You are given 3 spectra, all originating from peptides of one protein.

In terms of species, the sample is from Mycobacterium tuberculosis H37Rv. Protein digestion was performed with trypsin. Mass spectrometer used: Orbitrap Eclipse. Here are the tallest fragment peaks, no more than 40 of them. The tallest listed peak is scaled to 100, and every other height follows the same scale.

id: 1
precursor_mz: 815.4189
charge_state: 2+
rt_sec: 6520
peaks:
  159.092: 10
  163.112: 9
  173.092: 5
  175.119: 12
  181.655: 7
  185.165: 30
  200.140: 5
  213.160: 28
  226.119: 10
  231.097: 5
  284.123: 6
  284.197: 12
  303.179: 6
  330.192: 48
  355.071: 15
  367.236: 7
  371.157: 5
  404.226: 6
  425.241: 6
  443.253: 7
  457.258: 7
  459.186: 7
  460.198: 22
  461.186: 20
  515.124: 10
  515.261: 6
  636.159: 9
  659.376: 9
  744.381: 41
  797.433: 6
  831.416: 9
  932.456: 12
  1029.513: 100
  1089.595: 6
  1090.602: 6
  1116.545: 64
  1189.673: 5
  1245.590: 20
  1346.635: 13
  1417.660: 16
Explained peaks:
m/z 175.119: y1+
m/z 303.179: y3+
m/z 404.226: y4+
m/z 744.381: y7+
m/z 831.416: y8+
m/z 932.456: y9+
m/z 1029.513: y10+
m/z 515.261: y10++
m/z 1116.545: y11+
m/z 1245.590: y12+
m/z 1346.635: y13+
m/z 1417.660: y14+
m/z 213.160: b2+
m/z 284.197: b3+
m/z 367.236: b4-H2O+
m/z 185.165: a2+
m/z 173.092: int. AT
m/z 231.097: int. TE
m/z 159.092: imm W
Best hit: IVATESPTSPGWTGAR (99%)

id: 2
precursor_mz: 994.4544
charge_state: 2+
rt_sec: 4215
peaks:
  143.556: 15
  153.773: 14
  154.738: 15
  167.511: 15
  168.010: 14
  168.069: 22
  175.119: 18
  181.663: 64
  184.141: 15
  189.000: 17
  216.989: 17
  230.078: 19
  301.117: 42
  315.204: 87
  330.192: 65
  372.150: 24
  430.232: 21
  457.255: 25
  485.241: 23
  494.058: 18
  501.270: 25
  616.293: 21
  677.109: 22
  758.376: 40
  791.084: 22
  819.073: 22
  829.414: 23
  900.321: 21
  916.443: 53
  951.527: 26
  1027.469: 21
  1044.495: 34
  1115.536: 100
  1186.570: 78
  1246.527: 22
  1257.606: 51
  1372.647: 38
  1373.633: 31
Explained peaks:
m/z 315.204: y3+
m/z 430.232: y4+
m/z 501.270: y5+
m/z 616.293: y6+
m/z 758.376: y8+
m/z 829.414: y9+
m/z 916.443: y10+
m/z 1044.495: y11+
m/z 1115.536: y12+
m/z 1186.570: y13+
m/z 1257.606: y14+
m/z 1372.647: y15+
m/z 485.241: b5+
m/z 1027.469: y11-NH3+
m/z 230.078: int. ND
m/z 301.117: int. AND
Best hit: LANDAMDAAAQSAAADADPAK (99%)

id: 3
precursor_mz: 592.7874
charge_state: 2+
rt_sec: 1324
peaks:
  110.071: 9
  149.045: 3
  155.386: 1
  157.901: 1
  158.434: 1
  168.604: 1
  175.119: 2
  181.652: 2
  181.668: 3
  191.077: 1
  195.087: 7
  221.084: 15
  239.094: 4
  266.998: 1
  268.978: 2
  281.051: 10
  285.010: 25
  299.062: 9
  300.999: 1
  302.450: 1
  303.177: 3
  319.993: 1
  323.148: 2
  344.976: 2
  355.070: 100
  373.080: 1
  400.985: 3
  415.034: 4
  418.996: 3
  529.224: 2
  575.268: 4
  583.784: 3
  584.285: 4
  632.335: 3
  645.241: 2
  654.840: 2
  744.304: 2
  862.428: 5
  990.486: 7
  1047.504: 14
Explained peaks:
m/z 175.119: y1+
m/z 303.177: y2+
m/z 632.335: y5+
m/z 862.428: y7+
m/z 990.486: y8+
m/z 1047.504: y9+
m/z 195.087: b2+
m/z 323.148: b3+
m/z 583.784: precursor-H2O++
m/z 110.071: imm H
m/z 584.285: precursor-H2O++ 13C
Best hit: HGQTELSEQR (99%)

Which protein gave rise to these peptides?
Bifunctional protein Rv2228c (Rv2228c, P9WLH5).

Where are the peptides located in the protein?
LANDAMDAAAQSAAADADPAK (125-145), IVATESPTSPGWTGAR (146-161), HGQTELSEQR (172-181).

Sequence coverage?
That is 47 of 364 residues, so 13%.